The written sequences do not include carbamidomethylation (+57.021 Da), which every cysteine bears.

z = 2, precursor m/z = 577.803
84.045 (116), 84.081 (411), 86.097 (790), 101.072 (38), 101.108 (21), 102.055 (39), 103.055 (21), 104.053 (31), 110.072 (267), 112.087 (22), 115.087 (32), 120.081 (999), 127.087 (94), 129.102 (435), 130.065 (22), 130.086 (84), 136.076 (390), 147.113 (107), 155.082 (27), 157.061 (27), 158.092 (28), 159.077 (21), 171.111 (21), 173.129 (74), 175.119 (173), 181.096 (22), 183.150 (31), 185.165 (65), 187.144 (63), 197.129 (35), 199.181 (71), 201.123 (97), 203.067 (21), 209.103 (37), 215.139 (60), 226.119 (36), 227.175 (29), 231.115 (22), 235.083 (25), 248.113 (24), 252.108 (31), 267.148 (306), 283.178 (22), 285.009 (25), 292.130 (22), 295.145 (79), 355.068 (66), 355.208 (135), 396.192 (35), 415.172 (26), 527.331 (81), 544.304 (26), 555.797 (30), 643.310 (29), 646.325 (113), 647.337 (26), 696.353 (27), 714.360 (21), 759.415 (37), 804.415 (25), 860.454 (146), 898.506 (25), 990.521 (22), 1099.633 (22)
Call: FFTLYQHAK
Certainty: almost certain
Runners-up: -
Mods: none
Formula: C57H79N13O13
Monoisotopic mass: 1153.5920 Da
Explained intensity: 76%
Backbone bonds with an ion: 5 of 8
Protein match: AB hydrolase-1 domain-containing protein (DPMN_170270, A0A9D4IEF1)
Protein's organism: Dreissena polymorpha
Precursor neutral mass: 1153.591 Da
Order not shown by the fragments: Y5-Q6, H7-A8
Peak annotations: 84.045 (Imm-Q-NH3) | 84.081 (Imm-K-NH3) | 86.097 (Imm-L/I) | 101.072 (Imm-Q) | 101.108 (Imm-K) | 110.072 (Imm-H) | 120.081 (Imm-F) | 129.102 (y1-H2O) | 130.086 (y1-NH3) | 136.076 (Imm-Y) | 147.113 (y1) | 187.144 (TL-CO internal) | 197.129 (TL-H2O internal) | 201.123 (y2-NH3) | 209.103 (HA internal) | 215.139 (TL internal) | 267.148 (a2) | 292.130 (YQ internal) | 295.145 (b2) | 355.208 (y3) | 396.192 (b3) | 646.325 (y5) | 759.415 (y6) | 860.454 (y7)

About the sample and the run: Source organism: Dreissena polymorpha. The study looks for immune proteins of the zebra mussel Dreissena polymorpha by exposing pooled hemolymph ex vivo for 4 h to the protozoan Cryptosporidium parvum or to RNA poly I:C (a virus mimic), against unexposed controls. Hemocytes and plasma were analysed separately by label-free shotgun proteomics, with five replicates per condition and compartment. The proteins were cleaved with trypsin. Instrument | Q Exactive HF.